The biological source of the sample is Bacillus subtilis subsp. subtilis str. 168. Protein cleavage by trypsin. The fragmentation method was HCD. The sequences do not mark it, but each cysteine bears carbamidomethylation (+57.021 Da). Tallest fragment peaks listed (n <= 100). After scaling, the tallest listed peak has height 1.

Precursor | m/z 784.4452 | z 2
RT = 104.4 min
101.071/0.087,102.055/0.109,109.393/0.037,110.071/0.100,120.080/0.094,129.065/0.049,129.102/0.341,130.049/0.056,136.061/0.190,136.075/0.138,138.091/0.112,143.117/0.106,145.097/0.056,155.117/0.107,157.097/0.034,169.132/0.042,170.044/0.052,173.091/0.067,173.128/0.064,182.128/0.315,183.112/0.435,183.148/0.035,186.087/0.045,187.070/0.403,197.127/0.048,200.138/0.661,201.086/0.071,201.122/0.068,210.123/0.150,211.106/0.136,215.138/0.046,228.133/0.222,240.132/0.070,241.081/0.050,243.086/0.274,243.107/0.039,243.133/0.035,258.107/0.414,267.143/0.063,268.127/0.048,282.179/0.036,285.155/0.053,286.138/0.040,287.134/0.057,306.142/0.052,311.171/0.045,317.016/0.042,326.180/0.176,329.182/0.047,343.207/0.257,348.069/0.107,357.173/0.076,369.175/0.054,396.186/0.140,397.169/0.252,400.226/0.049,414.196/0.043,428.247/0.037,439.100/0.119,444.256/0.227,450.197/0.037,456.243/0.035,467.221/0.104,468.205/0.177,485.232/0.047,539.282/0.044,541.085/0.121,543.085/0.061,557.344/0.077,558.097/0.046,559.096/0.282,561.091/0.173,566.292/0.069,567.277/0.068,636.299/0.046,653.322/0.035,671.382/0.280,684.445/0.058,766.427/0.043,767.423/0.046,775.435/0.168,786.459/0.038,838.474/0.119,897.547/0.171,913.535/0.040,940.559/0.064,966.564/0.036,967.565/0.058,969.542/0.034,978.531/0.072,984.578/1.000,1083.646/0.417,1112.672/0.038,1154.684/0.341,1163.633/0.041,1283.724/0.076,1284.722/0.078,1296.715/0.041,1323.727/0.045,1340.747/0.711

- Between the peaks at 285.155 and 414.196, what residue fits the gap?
  The step is 129.041; glutamate (E) has residue mass 129.043 and matches it.

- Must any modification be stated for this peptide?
  None to report.

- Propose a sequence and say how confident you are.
  QVGEAVSILNLTPRA
Probability: 0.99

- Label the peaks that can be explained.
  984.578 -> y(9); 1340.747 -> y(13); 200.138 -> a(2); 183.112 -> internal SI-H2O; 1083.646 -> y(10); 258.107 -> internal GEA; 187.070 -> internal GE; 129.102 -> internal VG-CO; 1154.684 -> y(11); 671.382 -> y(6); 343.207 -> y(3); 397.169 -> b(4)-NH3; 444.256 -> y(4); 228.133 -> b(2); 468.205 -> b(5)-NH3; 326.180 -> y(3)-NH3; 897.547 -> y(8); 775.435 -> prec-H2O(2+); 210.123 -> b(2)-H2O; 396.186 -> b(4)-H2O; 211.106 -> b(2)-NH3; 102.055 -> immonium E; 467.221 -> b(5)-H2O; 101.071 -> a(1); 1284.722 -> y(12)+i; 357.173 -> internal VGEA; 1283.724 -> y(12); 201.086 -> internal EA; 566.292 -> b(6)-H2O; 201.122 -> internal SI; 567.277 -> b(6)-NH3; 173.091 -> internal EA-CO; 173.128 -> internal SI-CO; 267.143 -> b(3)-H2O; 285.155 -> b(3); 268.127 -> b(3)-NH3; 197.127 -> internal LT-H2O; 329.182 -> internal NLT; 485.232 -> b(5); 215.138 -> internal LT; 311.171 -> internal NLT-H2O; 1323.727 -> y(13)-NH3; 414.196 -> b(4); 286.138 -> internal VGE; 428.247 -> internal SILN; 966.564 -> y(9)-H2O; 653.322 -> b(7)-H2O; 157.097 -> internal VG

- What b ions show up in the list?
  b2, b3, b4 and b5.

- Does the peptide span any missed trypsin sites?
  The number of missed sites is 1: after R14.

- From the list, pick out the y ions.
  y3, y4, y6, y8, y9, y10, y11, y12 and y13.

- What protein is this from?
  Large ribosomal subunit protein uL22 (rplV, P42060), residues 28 to 42.